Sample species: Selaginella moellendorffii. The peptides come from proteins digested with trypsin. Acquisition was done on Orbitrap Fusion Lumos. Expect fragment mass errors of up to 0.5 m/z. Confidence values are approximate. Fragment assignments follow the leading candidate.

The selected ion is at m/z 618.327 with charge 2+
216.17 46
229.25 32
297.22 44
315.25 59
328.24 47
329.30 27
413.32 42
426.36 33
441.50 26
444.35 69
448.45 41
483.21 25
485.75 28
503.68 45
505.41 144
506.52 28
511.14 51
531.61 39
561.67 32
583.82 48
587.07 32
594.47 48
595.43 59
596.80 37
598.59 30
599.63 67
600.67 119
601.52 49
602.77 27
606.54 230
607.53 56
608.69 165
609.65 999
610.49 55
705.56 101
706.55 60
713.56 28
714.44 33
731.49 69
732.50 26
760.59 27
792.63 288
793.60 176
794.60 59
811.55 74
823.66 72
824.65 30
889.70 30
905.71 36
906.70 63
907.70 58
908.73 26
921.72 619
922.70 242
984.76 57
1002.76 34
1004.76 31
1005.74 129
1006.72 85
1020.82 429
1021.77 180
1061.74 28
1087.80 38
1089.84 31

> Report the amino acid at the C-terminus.
Lysine [K].

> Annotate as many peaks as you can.
297.22: b_3-H2O | 315.25: b_3 | 426.36: b_4-H2O | 444.35: b_4 | 448.45: y_4 | 505.41: y_5 | 506.52: y_5 13C | 606.54: y_6 | 607.53: y_6 13C | 609.65: prec-H2O++ | 705.56: y_7 | 706.55: y_7 13C | 713.56: b_7-H2O | 714.44: b_7-NH3 | 731.49: b_7 | 732.50: b_7 13C | 792.63: y_8 | 793.60: y_8 13C | 889.70: b_9 | 921.72: y_9 | 922.70: y_9 13C | 1020.82: y_10 | 1021.77: y_10 13C

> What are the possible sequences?
NTVESVTGTISK (firm)

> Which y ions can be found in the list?
y4, y5, y6, y7, y8, y9 and y10.

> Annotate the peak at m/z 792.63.
The ion y_8 gives the peak at m/z 792.63; it corresponds to the last 8 residues (SVTGTISK), charge 1+.